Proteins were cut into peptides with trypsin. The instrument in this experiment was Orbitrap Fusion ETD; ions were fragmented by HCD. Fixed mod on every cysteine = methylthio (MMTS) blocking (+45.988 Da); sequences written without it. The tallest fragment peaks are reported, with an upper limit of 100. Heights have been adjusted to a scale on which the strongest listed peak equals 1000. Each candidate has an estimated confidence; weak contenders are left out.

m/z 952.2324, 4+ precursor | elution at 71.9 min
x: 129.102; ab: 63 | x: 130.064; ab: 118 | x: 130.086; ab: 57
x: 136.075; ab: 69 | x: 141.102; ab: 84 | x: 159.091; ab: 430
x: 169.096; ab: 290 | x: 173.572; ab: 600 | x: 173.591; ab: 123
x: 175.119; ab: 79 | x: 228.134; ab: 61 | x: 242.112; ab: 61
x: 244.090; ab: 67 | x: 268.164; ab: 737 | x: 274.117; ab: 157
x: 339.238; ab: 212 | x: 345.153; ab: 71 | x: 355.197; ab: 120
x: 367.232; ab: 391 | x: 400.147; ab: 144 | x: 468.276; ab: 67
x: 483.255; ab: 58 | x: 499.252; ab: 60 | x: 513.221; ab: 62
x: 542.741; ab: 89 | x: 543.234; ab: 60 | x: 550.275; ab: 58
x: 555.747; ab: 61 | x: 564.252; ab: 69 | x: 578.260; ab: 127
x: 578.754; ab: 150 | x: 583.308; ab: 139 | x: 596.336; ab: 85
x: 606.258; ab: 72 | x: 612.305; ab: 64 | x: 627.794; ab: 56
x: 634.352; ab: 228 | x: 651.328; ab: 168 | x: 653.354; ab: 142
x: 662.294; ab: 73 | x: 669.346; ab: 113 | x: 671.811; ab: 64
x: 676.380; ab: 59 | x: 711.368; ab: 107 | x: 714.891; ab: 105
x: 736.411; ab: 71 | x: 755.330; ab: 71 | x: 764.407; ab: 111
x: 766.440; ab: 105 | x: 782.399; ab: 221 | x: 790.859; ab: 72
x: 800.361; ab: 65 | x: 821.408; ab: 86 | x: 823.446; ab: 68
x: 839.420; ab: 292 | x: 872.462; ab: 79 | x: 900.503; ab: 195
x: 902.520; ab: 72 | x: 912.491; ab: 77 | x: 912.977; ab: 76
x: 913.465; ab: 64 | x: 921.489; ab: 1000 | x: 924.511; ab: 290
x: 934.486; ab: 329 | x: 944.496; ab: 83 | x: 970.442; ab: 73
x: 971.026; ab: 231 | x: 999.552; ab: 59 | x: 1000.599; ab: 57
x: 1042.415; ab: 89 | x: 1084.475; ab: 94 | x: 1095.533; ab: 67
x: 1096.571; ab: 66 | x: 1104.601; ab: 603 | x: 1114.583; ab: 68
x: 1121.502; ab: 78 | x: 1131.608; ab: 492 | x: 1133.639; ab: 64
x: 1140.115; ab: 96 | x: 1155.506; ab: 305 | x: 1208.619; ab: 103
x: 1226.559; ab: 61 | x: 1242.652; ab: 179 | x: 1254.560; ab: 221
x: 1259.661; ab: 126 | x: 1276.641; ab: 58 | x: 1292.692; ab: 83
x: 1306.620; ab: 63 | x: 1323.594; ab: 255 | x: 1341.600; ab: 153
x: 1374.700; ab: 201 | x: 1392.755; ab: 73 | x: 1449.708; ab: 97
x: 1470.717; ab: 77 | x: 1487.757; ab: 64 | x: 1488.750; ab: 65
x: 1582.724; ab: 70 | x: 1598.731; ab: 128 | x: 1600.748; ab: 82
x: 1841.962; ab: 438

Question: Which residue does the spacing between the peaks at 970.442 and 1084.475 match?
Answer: Between the peaks lies a gap of 114.033, matching asparagine (N), for which the residue mass is 114.043.

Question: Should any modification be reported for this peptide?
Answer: None.

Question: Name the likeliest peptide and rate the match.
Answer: {"INNAHTIGCNAVSWAPAVVPGSLIDQPSGQKPNYIK": 0.99}

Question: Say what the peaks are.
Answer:
- 921.489: y17 2+
- 268.164: internal-PAV
- 1104.601: y21 2+
- 1131.608: y10
- 1841.962: y17
- 159.091: immonium W
- 367.232: internal-PAVV
- 1155.506: b11
- 169.096: internal-AP
- 1323.594: b13-H2O
- 971.026: y18 2+
- 634.352: y5
- 1254.560: b12
- 1374.700: y12
- 1242.652: y11-NH3
- 651.328: b6
- 274.117: internal-SW
- 1341.600: b13
- 583.308: internal-PGSLID
- 1598.731: b15
- 578.260: b11 2+
- 1259.661: y11
- 355.197: internal-PGSL
- 764.407: b7
- 1449.708: b29-H2O 2+
- 1140.115: y22 2+
- 1084.475: b10
- 542.741: b10 2+
- 141.102: internal-AP-CO
- 912.491: y17-H2O 2+
- 912.977: y17-NH3 2+
- 970.442: b9
- 662.294: b13-H2O 2+
- 790.859: b15-H2O 2+
- 736.411: a7
- 345.153: internal-SWA
- 755.330: b14-H2O 2+
- 136.075: immonium Y
- 1114.583: y10-NH3
- 244.090: internal-DQ
- 1488.750: y13 13C
- 1487.757: y13
- 129.102: y1-H2O
- 242.112: internal-PGS
- 228.134: b2
- 550.275: b5
- 130.086: y1-NH3
- 627.794: b12 2+

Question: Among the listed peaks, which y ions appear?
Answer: y5, y10, y11, y12, y13, y17, y18, y21 and y22.